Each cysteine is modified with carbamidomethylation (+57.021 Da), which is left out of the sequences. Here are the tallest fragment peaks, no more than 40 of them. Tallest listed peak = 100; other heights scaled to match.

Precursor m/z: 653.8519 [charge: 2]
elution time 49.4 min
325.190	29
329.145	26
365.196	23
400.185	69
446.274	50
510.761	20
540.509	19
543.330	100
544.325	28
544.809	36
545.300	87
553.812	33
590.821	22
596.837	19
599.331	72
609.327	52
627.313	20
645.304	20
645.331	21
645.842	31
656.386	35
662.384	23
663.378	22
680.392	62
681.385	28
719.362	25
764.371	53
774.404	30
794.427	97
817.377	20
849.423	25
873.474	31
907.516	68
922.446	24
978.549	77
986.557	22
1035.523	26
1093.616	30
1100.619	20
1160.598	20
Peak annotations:
m/z 329.145: b3
m/z 365.196: int LNH
m/z 400.185: b4
m/z 446.274: y3
m/z 543.330: y4
m/z 545.300: y9-NH3++
m/z 553.812: y9++
m/z 609.327: y10-H2O++
m/z 627.313: b6
m/z 645.331: parent-NH3++
m/z 680.392: y5
m/z 764.371: b7
m/z 794.427: y6
m/z 907.516: y7
m/z 978.549: y8
m/z 1160.598: b10
Rank 1: AEQALNHPWLK, confident
Calculated monoisotopic mass: 1305.6830 Da | Mass error: +4.8 ppm | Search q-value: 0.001 | Precursor neutral mass: 1305.689 Da | Cleavage: one end was not made by the enzyme | Order taken from the database: A1-E2, W9-L10

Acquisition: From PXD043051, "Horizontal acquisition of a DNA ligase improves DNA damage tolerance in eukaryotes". Origin (species): Adineta vaga. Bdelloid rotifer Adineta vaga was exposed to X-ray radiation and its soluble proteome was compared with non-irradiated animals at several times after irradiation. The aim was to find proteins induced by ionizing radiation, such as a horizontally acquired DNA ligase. Experimental condition: material: whole animal soluble protein extract. Proteins were cut into peptides with trypsin. Spectra from timsTOF Pro.